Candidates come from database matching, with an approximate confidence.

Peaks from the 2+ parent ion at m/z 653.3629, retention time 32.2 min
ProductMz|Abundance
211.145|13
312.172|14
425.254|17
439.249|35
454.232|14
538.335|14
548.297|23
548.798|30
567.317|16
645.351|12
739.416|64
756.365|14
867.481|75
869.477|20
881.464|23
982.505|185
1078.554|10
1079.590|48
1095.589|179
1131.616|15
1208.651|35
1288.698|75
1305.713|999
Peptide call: PILDQSNLLHR
Conf.: very high, 99%
PTMs: none
Elemental formula: C57H96N18O17
Calculated mass: 1304.7201 Da
Explained intensity: 38%
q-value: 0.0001
Observed mass: 1304.711 Da
Order not fixed by the main ion series: S6-L8
Ion assignments: 211.15 is b2; 312.17 is y2; 425.25 is y3; 439.25 is b4; 548.30 is y9^2+; 548.80 is y9^2+ iso1; 567.32 is b5; 739.42 is y6; 867.48 is y7; 881.46 is b8; 982.51 is y8; 1078.55 is y9-NH3; 1095.59 is y9; 1131.62 is b10; 1208.65 is y10

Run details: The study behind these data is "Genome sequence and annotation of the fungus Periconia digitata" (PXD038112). The sample comes from Periconia digitata. The sample: strain: Y3 (CNCM I-4278); material: mycelium. Proteolytic enzyme: trypsin. The data come from timsTOF Pro.